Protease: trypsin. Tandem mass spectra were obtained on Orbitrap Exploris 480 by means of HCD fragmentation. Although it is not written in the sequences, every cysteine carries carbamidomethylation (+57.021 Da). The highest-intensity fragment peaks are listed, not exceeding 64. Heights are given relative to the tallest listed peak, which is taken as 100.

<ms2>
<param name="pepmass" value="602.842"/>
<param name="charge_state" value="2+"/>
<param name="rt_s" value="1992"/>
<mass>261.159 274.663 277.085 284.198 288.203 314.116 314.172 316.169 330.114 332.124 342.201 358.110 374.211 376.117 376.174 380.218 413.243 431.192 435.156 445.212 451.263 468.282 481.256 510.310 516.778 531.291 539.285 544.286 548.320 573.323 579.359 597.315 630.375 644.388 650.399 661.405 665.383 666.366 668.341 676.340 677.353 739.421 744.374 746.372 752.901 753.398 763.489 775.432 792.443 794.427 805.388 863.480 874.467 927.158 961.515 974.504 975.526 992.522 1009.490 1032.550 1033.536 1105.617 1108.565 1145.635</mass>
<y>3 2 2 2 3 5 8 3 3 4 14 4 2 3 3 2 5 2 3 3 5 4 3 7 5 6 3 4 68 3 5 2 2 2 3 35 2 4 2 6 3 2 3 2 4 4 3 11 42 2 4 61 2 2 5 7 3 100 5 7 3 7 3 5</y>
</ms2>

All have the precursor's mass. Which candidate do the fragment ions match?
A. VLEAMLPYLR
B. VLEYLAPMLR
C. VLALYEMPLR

VLEAMLPYLR, choice A. Ion types: b and y; matched: 11 for A, 5 for B and 4 for C.

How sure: 99%
Marked peaks:
288.203: y2
451.263: y3
548.320: y4
661.405: y5
792.443: y6
863.480: y7
992.522: y8
1105.617: y9
342.201: b3
413.243: b4
544.286: b5
531.291: y4-NH3
974.504: y8-H2O
314.172: LEA internal
316.169: AML internal
445.212: LEAM internal